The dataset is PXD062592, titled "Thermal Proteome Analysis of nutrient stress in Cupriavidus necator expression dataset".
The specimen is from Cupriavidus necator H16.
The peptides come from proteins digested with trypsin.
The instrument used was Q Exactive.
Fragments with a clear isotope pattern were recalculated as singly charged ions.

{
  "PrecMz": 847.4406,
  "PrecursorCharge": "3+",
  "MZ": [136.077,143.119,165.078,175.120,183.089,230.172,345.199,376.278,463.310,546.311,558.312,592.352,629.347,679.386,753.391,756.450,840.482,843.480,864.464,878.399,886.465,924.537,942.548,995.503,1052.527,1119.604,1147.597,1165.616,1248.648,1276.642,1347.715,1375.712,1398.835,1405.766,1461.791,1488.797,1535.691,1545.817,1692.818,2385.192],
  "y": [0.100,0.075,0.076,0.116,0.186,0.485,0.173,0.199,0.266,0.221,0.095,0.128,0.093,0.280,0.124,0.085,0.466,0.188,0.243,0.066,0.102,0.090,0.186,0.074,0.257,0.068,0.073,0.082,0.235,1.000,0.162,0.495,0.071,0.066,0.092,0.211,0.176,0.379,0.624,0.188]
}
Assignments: y1 +K[TMT6plex] = 376.28, y2 +S = 463.31, y3 +E = 592.35, y4 +S = 679.39, y6 +GQ = 864.46, y7 +M = 995.50, y8 +G = 1052.53, y9 +I = 1165.62, b5 = 840.48, b8 +GSY = 1147.60, b9 +E = 1276.64, b10 +V = 1375.71, b11 +I = 1488.80, b12 +G = 1545.82, a8 = 1119.60, a9 = 1248.65, a10 = 1347.72, imm(Y) = 136.08, whole tag = 230.17
Best candidate: [TMT6plex]-ELRPDGSYEVIGMGQSESK[TMT6plex] (0.99)
PTMs: a TMT 6/10/11-plex tag on the N-terminus and a TMT 6/10/11-plex tag on K19
Taxon: Cupriavidus necator
Neutral mass: 2539.300 Da